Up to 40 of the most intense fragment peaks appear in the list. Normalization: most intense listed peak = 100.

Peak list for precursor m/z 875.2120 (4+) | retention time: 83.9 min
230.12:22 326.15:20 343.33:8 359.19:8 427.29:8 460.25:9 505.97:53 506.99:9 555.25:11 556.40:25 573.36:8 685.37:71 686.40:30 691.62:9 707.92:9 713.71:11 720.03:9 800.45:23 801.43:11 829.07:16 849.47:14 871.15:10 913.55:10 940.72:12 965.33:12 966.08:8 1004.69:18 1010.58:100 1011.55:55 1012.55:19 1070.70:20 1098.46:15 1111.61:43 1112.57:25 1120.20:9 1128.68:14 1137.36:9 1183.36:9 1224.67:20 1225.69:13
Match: TQETILQQRPSVFQGTN[Deamidated]GTSVITPLDPTAQLR 30%; or other 70%
Fragment ions: y6 at 685.37 | y6++ at 343.33 | y7 at 800.45 | y8 at 913.55 | y9 at 1010.58 | y9++ at 505.97 | y10 at 1111.61 | y11 at 1224.67 | b2 at 230.12 | b3 at 359.19 | b4 at 460.25 | b5 at 573.36 | b9 at 1098.46 | b12++ at 691.62 | b14++ at 829.07 | b5-H2O at 555.25 | b21-H2O++ at 1128.68 | y7 M+1 at 801.43 | y9 M+1 at 1011.55 | y10 M+1 at 1112.57 | y11 M+1 at 1225.69

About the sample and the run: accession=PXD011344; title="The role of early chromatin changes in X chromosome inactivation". Sampled organism(s): Mus musculus. The sample: strain: TX1072 female embryonic stem cell line or derived clone; material: embryonic stem cell nuclear extract; extract: anti-FLAG immunoprecipitation, on-bead digest. Protein cleavage by trypsin. Spectra from Orbitrap Fusion, fragmentation method HCD. Fragment m/z values are accurate only to about 0.5.